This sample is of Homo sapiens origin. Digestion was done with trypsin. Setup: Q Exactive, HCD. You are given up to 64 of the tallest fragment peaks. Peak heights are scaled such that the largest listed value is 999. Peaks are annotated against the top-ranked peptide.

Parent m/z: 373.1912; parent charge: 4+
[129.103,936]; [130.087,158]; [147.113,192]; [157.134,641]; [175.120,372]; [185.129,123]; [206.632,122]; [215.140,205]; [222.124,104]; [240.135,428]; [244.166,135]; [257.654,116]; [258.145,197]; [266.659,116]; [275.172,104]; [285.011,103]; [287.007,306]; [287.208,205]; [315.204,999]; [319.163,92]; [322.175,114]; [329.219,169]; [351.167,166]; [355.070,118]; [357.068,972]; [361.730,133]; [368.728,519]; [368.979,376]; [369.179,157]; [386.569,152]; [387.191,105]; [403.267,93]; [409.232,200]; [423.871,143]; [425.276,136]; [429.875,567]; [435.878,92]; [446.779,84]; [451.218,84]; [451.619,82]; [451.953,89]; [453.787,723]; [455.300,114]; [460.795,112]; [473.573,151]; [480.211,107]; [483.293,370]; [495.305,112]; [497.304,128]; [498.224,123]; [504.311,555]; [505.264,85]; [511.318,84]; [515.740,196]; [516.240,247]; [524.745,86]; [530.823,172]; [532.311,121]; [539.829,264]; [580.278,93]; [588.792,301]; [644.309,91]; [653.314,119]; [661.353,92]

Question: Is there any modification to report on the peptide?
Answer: No, there is none to report.

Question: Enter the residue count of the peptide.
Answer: 12 residues long.

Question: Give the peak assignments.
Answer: 129.10 = y1-H2O+; 157.13 = a2+; 588.79 = y9++; 516.24 = y8-H2O++ isotope; 258.15 = y2-NH3+; 515.74 = y8-H2O++; 147.11 = y1+; 130.09 = y1-NH3+; 473.57 = y11+++; 185.13 = b2+; 532.31 = y4+; 653.31 = y10++; 266.66 = y4++; 257.65 = y4-H2O++; 322.18 = y5-H2O++; 387.19 = y6-NH3++; 275.17 = y2+; 580.28 = y9-NH3++; 403.27 = y3+; 435.88 = y10+++; 661.35 = y5+; 644.31 = y10-H2O++; 524.75 = y8++; 451.22 = y7-H2O++

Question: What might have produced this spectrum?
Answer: ALEKEEEEEKQK - 99%

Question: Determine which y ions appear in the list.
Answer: y1, y2, y3, y4, y5, y8, y9, y10 and y11.

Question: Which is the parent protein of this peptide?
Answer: Pre-mRNA-processing factor 40 homolog A (PRPF40A, O75400), residues 587 to 598.